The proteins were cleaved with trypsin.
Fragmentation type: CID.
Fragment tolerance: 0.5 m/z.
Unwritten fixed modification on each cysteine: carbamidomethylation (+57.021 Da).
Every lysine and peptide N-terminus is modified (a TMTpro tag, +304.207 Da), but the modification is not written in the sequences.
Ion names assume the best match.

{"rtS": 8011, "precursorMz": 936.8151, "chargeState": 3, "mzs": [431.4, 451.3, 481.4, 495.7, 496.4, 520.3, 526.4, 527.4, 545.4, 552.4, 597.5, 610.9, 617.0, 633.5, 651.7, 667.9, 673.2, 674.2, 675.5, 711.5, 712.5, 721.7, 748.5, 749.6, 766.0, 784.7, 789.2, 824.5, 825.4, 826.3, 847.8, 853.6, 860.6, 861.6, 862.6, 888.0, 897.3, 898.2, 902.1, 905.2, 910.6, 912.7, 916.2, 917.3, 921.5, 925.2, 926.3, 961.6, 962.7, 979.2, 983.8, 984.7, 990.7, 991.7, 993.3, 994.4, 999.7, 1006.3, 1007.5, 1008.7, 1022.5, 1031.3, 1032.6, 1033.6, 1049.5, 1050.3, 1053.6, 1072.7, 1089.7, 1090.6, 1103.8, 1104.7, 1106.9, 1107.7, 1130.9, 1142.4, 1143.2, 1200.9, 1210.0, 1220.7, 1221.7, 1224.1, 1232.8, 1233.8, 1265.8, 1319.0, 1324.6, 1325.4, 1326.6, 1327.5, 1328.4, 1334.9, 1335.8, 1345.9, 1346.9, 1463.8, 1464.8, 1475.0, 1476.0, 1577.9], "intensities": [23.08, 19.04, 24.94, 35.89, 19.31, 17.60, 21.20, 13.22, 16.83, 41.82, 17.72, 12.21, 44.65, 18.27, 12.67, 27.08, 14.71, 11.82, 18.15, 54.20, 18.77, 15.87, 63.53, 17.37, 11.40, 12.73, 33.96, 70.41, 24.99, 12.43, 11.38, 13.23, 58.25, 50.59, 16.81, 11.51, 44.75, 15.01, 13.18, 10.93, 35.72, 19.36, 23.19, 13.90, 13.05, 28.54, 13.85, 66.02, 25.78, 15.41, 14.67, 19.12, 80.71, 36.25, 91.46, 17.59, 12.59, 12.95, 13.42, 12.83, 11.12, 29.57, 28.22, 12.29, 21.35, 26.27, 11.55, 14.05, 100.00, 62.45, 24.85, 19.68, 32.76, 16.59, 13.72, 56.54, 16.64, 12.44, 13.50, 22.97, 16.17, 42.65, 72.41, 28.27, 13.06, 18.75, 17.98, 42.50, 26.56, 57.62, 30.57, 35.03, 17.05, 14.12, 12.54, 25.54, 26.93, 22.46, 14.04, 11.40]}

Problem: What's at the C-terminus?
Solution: Arginine [R].

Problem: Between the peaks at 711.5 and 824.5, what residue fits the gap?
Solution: Subtraction gives 113.0, which matches the residue mass of leucine or isoleucine (L/I) (113.1).

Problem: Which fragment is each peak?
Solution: 526.4: y4 | 597.5: y5 +A | 711.5: y6 +N | 824.5: y7 +L | 961.6: y8 +H | 481.4: y8 2+ | 1032.6: y9 +A | 1089.7: y10 +G | 545.4: y10 2+ | 1220.7: y11 +M | 610.9: y11 2+ | 1334.9: y12 +N | 667.9: y12 2+ | 1463.8: y13 +E | 789.2: y14 2+ +I | 853.6: y15 2+ +E | 1031.3: y18 2+ +LEL | 633.5: b3 +SQL | 748.5: b4 +D | 990.7: b6 +LE | 1103.8: b7 +L | 1232.8: b8 +E | 1345.9: b9 +I | 1475.0: b10 +E | 860.6: b12 2+ +NM | 993.3: b15 2+ +GAH | 1106.9: b17 2+ +LN | 1142.4: b18 2+ +A | 1224.1: b19 2+ +Y | 712.5: y6 iso1 | 749.6: b4 iso1 | 825.4: y7 iso1 | 962.7: y8 iso1 | 991.7: b6 iso1 | 1033.6: y9 iso1 | 1090.6: y10 iso1 | 1104.7: b7 iso1 | 1221.7: y11 iso1 | 1233.8: b8 iso1 | 1335.8: y12 iso1 | 1346.9: b9 iso1 | 1464.8: y13 iso1 | 1476.0: b10 iso1

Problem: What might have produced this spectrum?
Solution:
  SQLDLELEIENMGAHLNAYTSR (secure, 99%)

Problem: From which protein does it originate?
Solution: Mitochondrial-processing peptidase subunit beta (PMPCB, O75439), residues 115 to 136.